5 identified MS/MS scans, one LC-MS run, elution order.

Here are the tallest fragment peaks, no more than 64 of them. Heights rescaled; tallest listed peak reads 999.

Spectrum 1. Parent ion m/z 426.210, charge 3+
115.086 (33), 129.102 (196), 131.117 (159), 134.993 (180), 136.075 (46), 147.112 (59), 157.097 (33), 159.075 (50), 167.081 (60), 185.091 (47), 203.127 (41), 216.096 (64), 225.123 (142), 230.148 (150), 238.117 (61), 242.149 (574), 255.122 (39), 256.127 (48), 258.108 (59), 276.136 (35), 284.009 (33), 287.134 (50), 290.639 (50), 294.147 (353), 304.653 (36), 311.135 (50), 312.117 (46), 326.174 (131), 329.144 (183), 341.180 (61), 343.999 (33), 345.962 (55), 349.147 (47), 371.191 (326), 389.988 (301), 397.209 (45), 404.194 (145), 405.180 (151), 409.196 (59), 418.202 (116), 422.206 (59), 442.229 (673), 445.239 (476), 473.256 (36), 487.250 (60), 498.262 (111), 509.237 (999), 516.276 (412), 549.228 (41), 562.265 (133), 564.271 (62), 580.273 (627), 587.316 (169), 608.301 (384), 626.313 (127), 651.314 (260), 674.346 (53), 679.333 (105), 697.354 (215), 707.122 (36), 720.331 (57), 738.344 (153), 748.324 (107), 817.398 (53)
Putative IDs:
* LQEAPSAASQM(+15.99)K, very high
PTMs: oxidation on M11
Intensity explained: 82%
Bonds covered: 10 of 11
Protein's organism: Homo sapiens
Observed mass: 1275.608 Da
Ion assignments: 509.237: y4; 442.229: b4; 580.273: y5; 242.149: b2; 445.239: y4-CH4SO; 516.276: y5-CH4SO; 608.301: b6-H2O; 294.147: y2; 371.191: b3; 651.314: y6; 697.354: b7; 129.102: y1-H2O; 329.144: internal-QEA; 587.316: y6-CH4SO; 738.344: y7; 405.180: y3-NH3; 230.148: y2-CH4SO; 404.194: y3-H2O; 225.123: b2-NH3; 562.265: y5-H2O; 626.313: b6; 418.202: y8^2+; 679.333: b7-H2O; 216.096: internal-SQ; 238.117: internal-APS-H2O; 167.081: internal-PS-H2O; 409.196: y8-H2O^2+; 147.112: y1; 258.108: internal-QE; 422.206: y3; 720.331: y7-H2O; 674.346: y7-CH4SO; 311.135: internal-QEA-H2O; 159.075: internal-SA; 287.134: internal-ASQ; 290.639: y5^2+; 256.127: internal-APS; 185.091: internal-PS; 255.122: y4^2+; 276.136: y2-H2O; 157.097: internal-PS-CO

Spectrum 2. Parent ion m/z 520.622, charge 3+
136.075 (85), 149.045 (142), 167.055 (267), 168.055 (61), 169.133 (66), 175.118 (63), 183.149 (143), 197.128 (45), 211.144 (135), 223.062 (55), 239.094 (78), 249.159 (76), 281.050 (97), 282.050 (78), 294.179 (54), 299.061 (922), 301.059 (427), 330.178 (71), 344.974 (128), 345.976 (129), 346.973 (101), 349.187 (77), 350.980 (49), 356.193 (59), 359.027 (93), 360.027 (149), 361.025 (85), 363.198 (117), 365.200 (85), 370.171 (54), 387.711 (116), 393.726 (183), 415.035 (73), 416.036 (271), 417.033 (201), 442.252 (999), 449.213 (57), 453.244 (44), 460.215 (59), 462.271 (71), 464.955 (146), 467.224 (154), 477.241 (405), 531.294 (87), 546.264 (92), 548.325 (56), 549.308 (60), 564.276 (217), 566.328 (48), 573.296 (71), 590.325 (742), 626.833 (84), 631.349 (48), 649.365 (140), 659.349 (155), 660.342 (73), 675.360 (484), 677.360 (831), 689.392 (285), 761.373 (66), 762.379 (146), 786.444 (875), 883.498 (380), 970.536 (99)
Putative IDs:
* IPPPGSQPPVLNTSR, very high
PTMs: none
Intensity explained: 60%
Bonds covered: 10 of 14
Protein's organism: Homo sapiens
Observed mass: 1558.844 Da
Ion assignments: 442.252: y8^2+; 786.444: y7; 677.360: b7; 590.325: y5; 675.360: y13^2+; 477.241: y4; 883.498: y8; 689.392: y6; 564.276: internal-PPPGSQ; 393.726: y7^2+; 659.349: b7-H2O; 467.224: internal-PPGSQ; 183.149: a2; 649.365: a7; 211.144: b2; 363.198: y3; 970.536: b10; 531.294: b6-H2O; 626.833: y12^2+; 349.187: internal-PPPG; 462.271: b5; 573.296: y5-NH3; 169.133: internal-PV-CO; 175.118: y1; 460.215: y4-NH3; 294.179: internal-PPV; 370.171: internal-PGSQ; 197.128: internal-PV

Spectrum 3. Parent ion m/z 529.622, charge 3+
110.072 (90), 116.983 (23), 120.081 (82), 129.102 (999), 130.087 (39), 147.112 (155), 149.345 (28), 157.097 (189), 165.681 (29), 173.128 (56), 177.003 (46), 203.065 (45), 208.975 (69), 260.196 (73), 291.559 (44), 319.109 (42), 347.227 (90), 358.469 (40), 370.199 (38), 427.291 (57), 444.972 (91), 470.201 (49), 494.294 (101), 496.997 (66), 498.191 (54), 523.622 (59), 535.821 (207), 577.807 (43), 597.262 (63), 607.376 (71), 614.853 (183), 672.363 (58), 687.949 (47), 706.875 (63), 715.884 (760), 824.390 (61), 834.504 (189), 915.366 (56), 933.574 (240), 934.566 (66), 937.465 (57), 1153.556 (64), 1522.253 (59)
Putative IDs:
* GVSN(+0.98)GTHVNILFSLK, very high
PTMs: deamidation on N4
Intensity explained: 75%
Bonds covered: 11 of 14
Protein's organism: Homo sapiens
Observed mass: 1585.844 Da
Ion assignments: 129.102: a2; 715.884: y13^2+; 933.574: y8; 535.821: y9^2+; 834.504: y7; 157.097: b2; 614.853: y11^2+; 147.112: y1; 494.294: y4; 347.227: y3; 110.072: immonium H; 120.081: immonium F; 260.196: y2; 607.376: y5; 706.875: y13-H2O^2+; 523.622: prec-H2O^3+; 672.363: y12^2+; 203.065: internal-SN(+0.98); 130.087: y1-NH3

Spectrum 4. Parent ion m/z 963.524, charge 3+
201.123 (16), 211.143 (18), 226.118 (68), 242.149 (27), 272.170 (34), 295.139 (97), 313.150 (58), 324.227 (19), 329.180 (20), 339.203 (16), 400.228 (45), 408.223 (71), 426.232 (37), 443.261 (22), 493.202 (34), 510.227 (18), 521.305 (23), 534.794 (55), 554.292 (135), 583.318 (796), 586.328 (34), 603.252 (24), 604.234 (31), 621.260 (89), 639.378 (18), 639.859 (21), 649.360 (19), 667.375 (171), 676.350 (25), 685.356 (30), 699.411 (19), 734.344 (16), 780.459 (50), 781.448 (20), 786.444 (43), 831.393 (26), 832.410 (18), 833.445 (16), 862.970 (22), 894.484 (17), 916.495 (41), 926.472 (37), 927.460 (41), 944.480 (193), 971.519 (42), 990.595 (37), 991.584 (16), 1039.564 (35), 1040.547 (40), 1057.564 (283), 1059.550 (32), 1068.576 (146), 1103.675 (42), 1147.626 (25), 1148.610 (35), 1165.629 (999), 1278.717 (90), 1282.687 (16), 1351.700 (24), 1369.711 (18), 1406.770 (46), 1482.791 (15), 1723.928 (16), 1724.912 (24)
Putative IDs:
* YGSGQQPLILPQSIQLPPGQSLSVGAPR, very high
PTMs: none
Intensity explained: 86%
Bonds covered: 16 of 27
Protein's organism: Homo sapiens
Observed mass: 2887.550 Da
Ion assignments: 1165.629: y12; 583.318: y12^2+; 1057.564: b10; 944.480: b9; 667.375: internal-PQSIQL; 1068.576: y11; 554.292: internal-PQSIQ; 295.139: internal-PQS-H2O; 1278.717: y13; 621.260: b6; 226.118: internal-QP; 313.150: internal-PQS; 534.794: y11^2+; 1406.770: y14; 400.228: y4; 786.444: y8; 971.519: y10; 927.460: b9-NH3; 916.495: y18^2+; 926.472: b9-H2O; 426.232: internal-LPQS; 1148.610: y12-NH3; 586.328: y6; 272.170: y2; 493.202: b5; 604.234: b6-NH3; 242.149: internal-IQ; 831.393: b8; 1147.626: y12-H2O; 1351.700: b13-H2O; 603.252: b6-H2O; 639.859: y13^2+; 329.180: internal-QSI; 699.411: y7; 324.227: internal-PLI; 1369.711: b13; 211.143: internal-PL; 1723.928: b16; 339.203: internal-QPL; 201.123: internal-SI; 1482.791: b14

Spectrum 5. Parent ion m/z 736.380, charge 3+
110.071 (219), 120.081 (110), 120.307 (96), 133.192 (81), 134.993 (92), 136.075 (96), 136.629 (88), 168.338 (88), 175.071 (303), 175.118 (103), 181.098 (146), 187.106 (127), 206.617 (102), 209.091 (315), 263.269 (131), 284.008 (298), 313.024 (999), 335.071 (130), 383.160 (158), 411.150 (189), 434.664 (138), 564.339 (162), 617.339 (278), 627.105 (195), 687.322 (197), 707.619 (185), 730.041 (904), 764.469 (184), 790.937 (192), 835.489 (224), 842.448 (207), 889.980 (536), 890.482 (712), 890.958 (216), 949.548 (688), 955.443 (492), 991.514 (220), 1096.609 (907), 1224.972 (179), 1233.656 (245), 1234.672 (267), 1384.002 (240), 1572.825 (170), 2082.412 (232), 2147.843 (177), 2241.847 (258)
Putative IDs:
* QPDSPTALYHFNASLYLLR as its M+1 isotope, high
PTMs: none
Intensity explained: 52%
Bonds covered: 8 of 18
Protein's organism: Homo sapiens
Observed mass: 2206.118 Da (M+1 peak)
Ion assignments: 1096.609: y9; 730.041: prec-H2O^3+; 890.482: y15^2+ isotope; 949.548: y8; 889.980: y15^2+; 955.443: b9-H2O; 209.091: b2-NH3; 617.339: y10^2+; 1233.656: y10; 835.489: y7; 110.071: immonium H; 790.937: y13^2+; 411.150: b4-NH3; 764.469: y6; 120.081: immonium F; 175.118: y1; 136.075: immonium Y

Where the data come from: Species of origin: Homo sapiens. Digested with trypsin. Fragmentation: HCD.